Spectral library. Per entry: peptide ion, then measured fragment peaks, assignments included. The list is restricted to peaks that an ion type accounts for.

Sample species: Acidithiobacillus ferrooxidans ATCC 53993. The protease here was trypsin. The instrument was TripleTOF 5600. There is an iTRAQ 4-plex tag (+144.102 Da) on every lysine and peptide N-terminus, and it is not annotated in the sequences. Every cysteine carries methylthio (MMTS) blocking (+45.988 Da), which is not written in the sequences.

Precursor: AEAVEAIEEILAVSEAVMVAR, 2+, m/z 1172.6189
828.465 (100) "b7",
515.291 (99) "b4",
644.337 (85) "b5",
416.230 (80) "b3",
1516.809 (68) "y14",
715.368 (62) "b6",
862.459 (62) "y8",
1145.619 (55) "y11",
1086.544 (50) "b9",
1032.558 (49) "y10",
957.499 (43) "b8",
345.186 (38) "b2",
1383.754 (38) "b12"
Confidence: firm